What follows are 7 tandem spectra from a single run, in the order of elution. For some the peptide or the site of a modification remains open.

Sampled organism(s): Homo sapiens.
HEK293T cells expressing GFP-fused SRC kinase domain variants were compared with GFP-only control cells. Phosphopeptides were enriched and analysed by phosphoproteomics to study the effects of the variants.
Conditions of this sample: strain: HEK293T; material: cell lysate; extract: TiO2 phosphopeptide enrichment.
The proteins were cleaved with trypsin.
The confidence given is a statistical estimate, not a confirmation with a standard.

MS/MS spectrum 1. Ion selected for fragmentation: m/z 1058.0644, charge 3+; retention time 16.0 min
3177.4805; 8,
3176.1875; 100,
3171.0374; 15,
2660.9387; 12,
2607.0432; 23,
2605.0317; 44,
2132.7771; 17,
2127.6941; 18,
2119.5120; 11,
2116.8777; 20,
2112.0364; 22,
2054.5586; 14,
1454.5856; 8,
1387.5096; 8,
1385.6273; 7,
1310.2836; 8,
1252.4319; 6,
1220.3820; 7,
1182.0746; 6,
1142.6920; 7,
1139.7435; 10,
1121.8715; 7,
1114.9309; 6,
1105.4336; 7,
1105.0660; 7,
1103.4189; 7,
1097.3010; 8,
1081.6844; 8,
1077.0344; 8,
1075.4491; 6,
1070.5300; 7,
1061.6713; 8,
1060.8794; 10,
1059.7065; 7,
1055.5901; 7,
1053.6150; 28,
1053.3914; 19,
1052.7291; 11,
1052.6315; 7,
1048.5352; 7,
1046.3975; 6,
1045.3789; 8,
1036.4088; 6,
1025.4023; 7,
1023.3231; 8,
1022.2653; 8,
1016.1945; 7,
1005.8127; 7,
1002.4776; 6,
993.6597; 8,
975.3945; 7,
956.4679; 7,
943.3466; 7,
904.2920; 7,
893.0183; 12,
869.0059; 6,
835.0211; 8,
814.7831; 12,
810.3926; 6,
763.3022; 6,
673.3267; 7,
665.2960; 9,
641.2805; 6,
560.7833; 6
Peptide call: SGGNSYGSGGASYNPGSHGGYGGGSGGGSS[Phospho]Y[Phospho]QGK
Reliability: speculative, 10%
Close rivals: SGGNSYGSGGASYNPGSHGGYGGGSGGGS[Phospho]SY[Phospho]QGK (speculative, 10%); SGGNSYGSGGASYNPGSHGGYGGGS[Phospho]GGGSS[Phospho]YQGK (speculative, 5%); SGGNSYGSGGASYNPGSHGGYGGGS[Phospho]GGGS[Phospho]SYQGK (speculative, 5%); another sequence or form (fair, 70%)
The fragments leave the site open.
Peak assignments for the leading candidate:
1025.40  parent-98^3
1046.40  y11-98
1103.42  y12-98

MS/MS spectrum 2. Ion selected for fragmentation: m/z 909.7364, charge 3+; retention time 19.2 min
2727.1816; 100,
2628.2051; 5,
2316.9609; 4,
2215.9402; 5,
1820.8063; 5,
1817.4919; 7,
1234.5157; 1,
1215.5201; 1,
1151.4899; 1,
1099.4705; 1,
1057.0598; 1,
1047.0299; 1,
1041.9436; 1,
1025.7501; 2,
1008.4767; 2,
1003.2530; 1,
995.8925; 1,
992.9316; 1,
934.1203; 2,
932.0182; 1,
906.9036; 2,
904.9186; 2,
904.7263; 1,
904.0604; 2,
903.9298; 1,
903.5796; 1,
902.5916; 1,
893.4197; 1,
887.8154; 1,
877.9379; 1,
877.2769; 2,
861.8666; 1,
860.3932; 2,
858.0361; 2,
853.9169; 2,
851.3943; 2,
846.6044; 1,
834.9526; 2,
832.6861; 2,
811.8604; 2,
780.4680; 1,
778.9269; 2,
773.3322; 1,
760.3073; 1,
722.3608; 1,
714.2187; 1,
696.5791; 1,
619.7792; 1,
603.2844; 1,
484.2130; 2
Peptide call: EPAITS[Phospho]QNSPEAREESTSSGNVSNR
Reliability: tentative, 45%
Close rivals: EPAIT[Phospho]SQNSPEAREESTSSGNVSNR (speculative, 25%); EPAITSQNS[Phospho]PEAREESTSSGNVSNR (speculative, 20%); another sequence or form (speculative, 10%)
The fragments leave the site open.
Peak assignments for the leading candidate:
811.86  y15^2
851.39  y16-18^2
860.39  y16^2
903.93  y17^2
904.06  parent-17^3
1008.48  y10
1099.47  y20-18^2
1215.52  y22^2
1234.52  b11
2215.94  y20
2316.96  y21
2727.18  parent

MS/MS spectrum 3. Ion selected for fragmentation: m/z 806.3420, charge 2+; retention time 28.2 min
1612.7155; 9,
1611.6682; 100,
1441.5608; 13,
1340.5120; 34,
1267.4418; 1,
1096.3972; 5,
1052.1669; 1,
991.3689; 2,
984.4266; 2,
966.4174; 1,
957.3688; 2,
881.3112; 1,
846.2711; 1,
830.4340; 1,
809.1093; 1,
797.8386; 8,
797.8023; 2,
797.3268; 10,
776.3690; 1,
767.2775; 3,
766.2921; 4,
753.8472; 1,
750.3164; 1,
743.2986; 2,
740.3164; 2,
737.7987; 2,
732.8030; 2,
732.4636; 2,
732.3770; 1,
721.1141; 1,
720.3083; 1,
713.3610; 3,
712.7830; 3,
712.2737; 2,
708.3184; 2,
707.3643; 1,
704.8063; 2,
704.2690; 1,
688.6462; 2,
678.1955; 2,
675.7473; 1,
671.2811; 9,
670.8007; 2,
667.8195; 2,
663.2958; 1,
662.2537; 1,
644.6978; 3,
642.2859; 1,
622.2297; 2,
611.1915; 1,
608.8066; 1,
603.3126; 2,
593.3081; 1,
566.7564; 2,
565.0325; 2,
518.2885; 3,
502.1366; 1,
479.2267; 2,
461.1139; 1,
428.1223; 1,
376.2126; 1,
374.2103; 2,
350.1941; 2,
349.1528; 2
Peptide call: LGTPFSQDSSY[Phospho]SSR
Reliability: fair, 80%
Close rivals: another sequence or form (speculative, 20%)
Peak assignments:
603.31  b6
622.23  y10^2
662.25  y11-17^2
712.27  y12-18^2
712.78  y12-17^2
713.36  b7-18
797.33  parent-18^2
881.31  y7
1096.40  y9
1340.51  y11
1441.56  y12
1611.67  parent

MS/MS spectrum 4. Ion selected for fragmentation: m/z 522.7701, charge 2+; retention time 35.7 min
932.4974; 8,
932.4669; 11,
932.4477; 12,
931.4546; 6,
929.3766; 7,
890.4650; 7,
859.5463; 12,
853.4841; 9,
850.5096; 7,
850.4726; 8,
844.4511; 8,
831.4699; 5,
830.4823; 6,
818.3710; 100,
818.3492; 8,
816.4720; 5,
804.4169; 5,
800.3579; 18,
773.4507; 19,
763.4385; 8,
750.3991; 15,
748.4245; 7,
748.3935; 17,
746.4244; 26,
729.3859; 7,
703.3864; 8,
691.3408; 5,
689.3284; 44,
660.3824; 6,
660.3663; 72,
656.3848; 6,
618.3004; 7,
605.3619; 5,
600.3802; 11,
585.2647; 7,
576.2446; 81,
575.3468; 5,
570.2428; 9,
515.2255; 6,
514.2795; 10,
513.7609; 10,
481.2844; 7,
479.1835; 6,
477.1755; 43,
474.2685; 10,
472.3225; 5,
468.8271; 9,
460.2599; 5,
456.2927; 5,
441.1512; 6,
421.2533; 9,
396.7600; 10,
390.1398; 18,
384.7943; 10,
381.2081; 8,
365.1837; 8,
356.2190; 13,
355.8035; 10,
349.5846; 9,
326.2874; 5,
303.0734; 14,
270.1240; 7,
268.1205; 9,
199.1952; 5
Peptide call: LLEIVSY[Phospho]K
Reliability: firm, 99%
Peak assignments:
356.22  b3
390.14  y2
477.18  y3
576.24  y4
689.33  y5
800.36  y6-18
818.37  y6
931.45  y7

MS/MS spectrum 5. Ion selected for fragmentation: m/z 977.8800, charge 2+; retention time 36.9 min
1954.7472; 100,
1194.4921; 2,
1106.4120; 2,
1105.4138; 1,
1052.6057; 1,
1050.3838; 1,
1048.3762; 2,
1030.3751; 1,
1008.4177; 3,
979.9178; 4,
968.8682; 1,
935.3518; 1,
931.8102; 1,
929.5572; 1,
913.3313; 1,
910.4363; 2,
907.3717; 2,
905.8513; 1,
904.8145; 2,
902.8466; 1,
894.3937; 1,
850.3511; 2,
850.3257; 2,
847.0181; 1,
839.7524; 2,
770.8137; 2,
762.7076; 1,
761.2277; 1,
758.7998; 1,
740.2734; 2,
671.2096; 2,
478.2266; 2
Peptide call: SGMIEY[Phospho]WTGPPHEY[Phospho]K
Reliability: good, 85%
Close rivals: another sequence or form (speculative, 15%)
Peak assignments:
850.35  y6
904.81  b14^2
905.85  y13^2
907.37  y7
968.87  parent-18^2
1008.42  y8
1030.38  b8-18
1048.38  b8
1105.41  b9
1194.49  y9
1954.75  parent

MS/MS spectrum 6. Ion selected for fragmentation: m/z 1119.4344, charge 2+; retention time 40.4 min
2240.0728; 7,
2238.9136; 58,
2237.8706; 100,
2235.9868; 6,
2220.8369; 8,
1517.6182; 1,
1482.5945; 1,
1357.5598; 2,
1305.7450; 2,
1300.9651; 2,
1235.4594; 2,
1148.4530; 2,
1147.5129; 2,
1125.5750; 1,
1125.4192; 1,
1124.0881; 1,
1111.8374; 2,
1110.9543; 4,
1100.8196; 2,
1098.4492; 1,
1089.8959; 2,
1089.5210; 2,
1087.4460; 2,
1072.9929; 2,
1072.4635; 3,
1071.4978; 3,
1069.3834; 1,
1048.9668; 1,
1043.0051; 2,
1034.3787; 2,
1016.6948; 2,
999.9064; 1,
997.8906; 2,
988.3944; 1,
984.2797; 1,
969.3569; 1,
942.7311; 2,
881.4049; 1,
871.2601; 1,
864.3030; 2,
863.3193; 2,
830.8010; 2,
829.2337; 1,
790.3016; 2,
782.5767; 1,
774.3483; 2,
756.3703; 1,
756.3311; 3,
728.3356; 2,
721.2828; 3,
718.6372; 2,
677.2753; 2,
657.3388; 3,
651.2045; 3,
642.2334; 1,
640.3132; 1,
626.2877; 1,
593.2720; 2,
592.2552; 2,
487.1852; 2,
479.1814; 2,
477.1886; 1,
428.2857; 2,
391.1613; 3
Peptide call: NEENFSC[Carbamidomethyl]PLC[Carbamidomethyl]S[Phospho]YTFAYR
Reliability: fair, 80%
Close rivals: NEENFSC[Carbamidomethyl]PLC[Carbamidomethyl]SY[Phospho]TFAYR (speculative, 10%)
The fragments leave the site open.
Peak assignments for the leading candidate:
487.19  b4
640.31  y5-17
657.34  y5
721.28  b6
863.32  b7-18
864.30  b7-17
997.89  y15^2
1357.56  y10
1517.62  y11
2237.87  parent

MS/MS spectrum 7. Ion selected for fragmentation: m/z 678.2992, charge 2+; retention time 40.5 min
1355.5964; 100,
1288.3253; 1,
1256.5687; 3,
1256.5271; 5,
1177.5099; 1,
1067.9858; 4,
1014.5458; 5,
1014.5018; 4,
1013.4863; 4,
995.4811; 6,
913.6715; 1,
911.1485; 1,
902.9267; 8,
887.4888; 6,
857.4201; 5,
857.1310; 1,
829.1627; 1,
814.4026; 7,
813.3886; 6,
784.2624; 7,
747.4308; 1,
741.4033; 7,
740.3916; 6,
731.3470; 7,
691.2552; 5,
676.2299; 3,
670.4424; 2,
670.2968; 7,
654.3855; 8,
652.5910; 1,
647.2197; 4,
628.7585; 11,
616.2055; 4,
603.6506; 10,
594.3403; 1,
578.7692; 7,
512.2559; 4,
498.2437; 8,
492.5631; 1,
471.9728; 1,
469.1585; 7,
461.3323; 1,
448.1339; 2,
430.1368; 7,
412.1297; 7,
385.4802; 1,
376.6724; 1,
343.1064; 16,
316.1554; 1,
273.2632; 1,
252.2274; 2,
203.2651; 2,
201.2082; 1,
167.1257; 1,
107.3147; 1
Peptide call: VY[Phospho]SADGEFLFK
Reliability: good, 90%
Peak assignments:
343.11  b2
412.13  b3-18
430.14  b3
498.24  y9-18^2
616.21  b5
628.76  y10^2
740.39  y6
784.26  b7-18
995.48  y9-18
1013.49  y9
1256.53  y10
1355.60  parent